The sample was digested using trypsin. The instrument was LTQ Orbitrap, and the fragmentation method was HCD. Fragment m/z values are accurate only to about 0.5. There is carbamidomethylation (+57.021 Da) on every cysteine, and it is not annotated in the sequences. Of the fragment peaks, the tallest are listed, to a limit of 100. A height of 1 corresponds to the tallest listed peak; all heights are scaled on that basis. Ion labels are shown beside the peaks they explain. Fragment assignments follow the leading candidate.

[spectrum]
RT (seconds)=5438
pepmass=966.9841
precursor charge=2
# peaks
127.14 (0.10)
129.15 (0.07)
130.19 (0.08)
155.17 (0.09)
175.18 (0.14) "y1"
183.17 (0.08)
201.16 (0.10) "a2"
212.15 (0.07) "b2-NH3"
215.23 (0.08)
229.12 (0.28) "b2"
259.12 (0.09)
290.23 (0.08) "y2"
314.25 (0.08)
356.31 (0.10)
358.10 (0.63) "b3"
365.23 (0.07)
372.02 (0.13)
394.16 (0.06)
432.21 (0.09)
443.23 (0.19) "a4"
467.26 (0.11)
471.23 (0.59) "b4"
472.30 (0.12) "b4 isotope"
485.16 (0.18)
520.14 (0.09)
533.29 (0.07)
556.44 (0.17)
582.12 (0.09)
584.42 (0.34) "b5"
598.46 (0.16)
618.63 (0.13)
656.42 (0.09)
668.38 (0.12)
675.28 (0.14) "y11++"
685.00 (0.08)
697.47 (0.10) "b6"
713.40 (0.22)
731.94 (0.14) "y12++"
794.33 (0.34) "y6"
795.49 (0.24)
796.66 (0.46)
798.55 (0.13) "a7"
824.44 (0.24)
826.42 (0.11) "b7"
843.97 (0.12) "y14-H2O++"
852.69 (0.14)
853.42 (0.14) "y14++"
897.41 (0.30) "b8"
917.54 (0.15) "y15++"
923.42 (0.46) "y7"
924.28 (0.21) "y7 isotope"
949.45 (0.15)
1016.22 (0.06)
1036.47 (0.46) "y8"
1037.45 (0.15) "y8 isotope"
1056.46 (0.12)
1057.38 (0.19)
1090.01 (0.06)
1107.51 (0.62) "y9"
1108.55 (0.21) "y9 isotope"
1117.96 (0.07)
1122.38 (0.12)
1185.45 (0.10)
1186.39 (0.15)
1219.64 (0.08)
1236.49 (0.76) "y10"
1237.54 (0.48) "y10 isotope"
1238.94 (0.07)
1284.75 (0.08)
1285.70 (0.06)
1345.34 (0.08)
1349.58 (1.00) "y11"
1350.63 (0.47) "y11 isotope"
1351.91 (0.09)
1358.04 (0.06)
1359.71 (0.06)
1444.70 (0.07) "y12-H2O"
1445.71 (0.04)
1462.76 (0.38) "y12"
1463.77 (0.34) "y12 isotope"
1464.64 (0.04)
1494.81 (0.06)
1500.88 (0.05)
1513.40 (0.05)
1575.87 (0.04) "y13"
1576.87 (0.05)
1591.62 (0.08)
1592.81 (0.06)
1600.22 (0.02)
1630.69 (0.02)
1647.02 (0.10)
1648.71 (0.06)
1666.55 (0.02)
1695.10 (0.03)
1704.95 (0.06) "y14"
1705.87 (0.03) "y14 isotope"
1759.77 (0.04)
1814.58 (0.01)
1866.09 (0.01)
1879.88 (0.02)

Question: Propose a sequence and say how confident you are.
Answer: VEEIILEAIESCKEDR - confident

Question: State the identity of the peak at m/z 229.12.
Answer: m/z 229.12 is b2: the first 2 residues (VE), charge 1+.

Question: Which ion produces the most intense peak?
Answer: Ion: y11. m/z: 1349.58. Corresponds to the last 11 residues (LEAIESCKEDR), charge 1+.

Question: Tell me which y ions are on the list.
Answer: y1, y2, y6, y7, y8, y9, y10, y11, y12, y13, y14 and y15.